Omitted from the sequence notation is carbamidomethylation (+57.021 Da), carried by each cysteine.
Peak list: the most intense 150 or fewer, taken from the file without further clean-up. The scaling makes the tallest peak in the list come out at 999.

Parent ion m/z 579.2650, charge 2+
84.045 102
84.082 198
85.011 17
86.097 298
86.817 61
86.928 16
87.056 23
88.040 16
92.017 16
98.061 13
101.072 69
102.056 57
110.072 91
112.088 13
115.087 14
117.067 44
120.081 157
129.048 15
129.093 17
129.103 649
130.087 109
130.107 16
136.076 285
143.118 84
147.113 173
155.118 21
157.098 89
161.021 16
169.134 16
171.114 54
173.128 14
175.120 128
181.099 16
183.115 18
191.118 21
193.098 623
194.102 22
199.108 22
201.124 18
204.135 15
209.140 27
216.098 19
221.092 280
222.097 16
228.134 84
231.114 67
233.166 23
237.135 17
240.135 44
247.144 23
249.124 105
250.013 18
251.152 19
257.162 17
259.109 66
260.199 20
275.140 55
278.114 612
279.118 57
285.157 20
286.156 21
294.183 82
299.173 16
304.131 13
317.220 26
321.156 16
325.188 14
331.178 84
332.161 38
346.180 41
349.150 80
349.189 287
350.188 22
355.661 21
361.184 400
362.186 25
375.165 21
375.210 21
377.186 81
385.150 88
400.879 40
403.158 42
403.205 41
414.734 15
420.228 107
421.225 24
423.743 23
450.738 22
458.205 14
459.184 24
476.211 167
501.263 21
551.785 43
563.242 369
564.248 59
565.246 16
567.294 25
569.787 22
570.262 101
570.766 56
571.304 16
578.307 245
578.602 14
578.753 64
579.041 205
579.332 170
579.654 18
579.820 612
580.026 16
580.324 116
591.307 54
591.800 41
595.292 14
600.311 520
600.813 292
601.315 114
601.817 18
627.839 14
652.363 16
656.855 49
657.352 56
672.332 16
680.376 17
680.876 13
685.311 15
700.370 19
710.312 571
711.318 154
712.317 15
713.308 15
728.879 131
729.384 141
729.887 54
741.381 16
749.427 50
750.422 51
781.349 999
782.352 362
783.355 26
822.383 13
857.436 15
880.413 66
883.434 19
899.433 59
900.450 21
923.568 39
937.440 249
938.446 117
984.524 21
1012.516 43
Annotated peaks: imm E-H2O = 84.045, imm E = 102.056, imm R-NH3 = 112.088, imm F = 120.081, GV-CO internal = 129.103, GV-CO internal iso1 = 130.107, imm Y = 136.076, VA-CO internal = 143.118, GV internal = 157.098, VA internal = 171.114, y1+ = 175.120, a2+ = 193.098, a2+ iso1 = 194.102, b2+ = 221.092, b2+ iso1 = 222.097, GVA internal = 228.134, b3+ = 278.114, b3+ iso1 = 279.118, a4+ = 349.189, y6++ = 355.661, y3+ = 361.184, y3+ iso1 = 362.186, b4+ = 377.186, y4-H2O+ = 458.205, y4-NH3+ = 459.184, y4+ = 476.211, y5+ = 563.242, y5+ iso1 = 564.248, y5+ iso2 = 565.246, a6+ = 567.294, precursor-H2O++ = 570.262, precursor-H2O++ iso1 = 570.766, b6+ = 595.292, y6+ = 710.312, y6+ iso1 = 711.318, y6+ iso2 = 712.317, y7+ = 781.349, y7+ iso1 = 782.352, y7+ iso2 = 783.355, y8+ = 880.413, y9+ = 937.440, y9+ iso1 = 938.446
Call: GYGVAFSN[Deamidated]GER - 99%
Mods: deamidation on N8
Theoretical neutral mass: 1156.5149 Da
Precursor error: +0.5 ppm
From protein: Cytochrome P450 2A12 (Cyp2a12, P56593)
Observed mass: 1156.515 Da

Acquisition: Sample source (organism): Mus musculus. Sample conditions: material: primary hepatocytes; genotype: liver-specific Cluh knockout. The digest was prepared with trypsin. MS/MS on Q Exactive, fragmentation by HCD.